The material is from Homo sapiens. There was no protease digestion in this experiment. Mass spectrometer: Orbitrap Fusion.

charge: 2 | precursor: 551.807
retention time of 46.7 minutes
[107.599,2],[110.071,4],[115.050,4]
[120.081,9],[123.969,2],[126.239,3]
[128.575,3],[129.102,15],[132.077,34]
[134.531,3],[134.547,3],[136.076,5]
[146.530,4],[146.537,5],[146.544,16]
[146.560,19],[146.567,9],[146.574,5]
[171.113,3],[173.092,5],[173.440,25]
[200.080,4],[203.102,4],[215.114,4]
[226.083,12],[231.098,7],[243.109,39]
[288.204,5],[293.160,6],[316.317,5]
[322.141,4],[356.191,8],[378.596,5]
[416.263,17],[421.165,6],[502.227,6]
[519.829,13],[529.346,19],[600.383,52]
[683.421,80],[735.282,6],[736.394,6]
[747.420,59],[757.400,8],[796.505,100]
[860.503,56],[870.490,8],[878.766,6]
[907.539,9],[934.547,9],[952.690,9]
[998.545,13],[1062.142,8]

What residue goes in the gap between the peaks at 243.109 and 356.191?
It works out to 113.082, which fits leucine or isoleucine (L/I) (residue mass 113.084).

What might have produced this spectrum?
NQIM(ox)ALQRL
How sure: 99%
Competing matches: nothing close

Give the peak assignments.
{"a2": 215.114, "b2-NH3": 226.083, "b2": 243.109, "y2": 288.204, "b3": 356.191, "y3": 416.263, "y4": 529.346, "y5": 600.383, "y6-CH4SO": 683.421, "y6": 747.420, "y7-CH4SO": 796.505, "y7": 860.503}

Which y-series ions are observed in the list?
y2, y3, y4, y5, y6 and y7.

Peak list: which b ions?
b2 and b3.